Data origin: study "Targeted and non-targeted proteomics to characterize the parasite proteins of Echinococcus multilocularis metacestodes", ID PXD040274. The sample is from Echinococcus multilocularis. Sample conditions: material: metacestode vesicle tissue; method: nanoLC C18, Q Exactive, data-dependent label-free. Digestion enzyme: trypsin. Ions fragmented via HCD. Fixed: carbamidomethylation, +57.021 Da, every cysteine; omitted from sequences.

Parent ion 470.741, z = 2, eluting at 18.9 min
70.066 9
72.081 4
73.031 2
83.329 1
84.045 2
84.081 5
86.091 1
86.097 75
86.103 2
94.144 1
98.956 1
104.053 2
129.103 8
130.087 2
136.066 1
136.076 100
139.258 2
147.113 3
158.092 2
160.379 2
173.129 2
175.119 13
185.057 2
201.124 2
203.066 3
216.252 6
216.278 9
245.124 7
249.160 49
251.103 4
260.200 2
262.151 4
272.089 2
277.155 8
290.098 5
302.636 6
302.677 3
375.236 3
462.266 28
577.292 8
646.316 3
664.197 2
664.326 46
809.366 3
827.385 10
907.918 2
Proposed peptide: LYSDSLSR
Certainty: 99%
Molecular formula: C40H65N11O15
Monoisotopic mass: 939.4662 Da
Explained intensity: 83%
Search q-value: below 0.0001
Measured neutral mass: 939.467 Da
Peak assignments: imm. L/I at 86.097, imm. Y at 136.076, y1-NH3 at 158.092, internal SL-CO at 173.129, y1 at 175.119, internal SD-H2O at 185.057, internal SL at 201.124, internal SD at 203.066, y2-NH3 at 245.124, a2 at 249.160, internal YS at 251.103, y2 at 262.151, internal SDS-H2O at 272.089, b2 at 277.155, internal SDS at 290.098, y3 at 375.236, y4 at 462.266, y5 at 577.292, y6-H2O at 646.316, y6 at 664.326, y7 at 827.385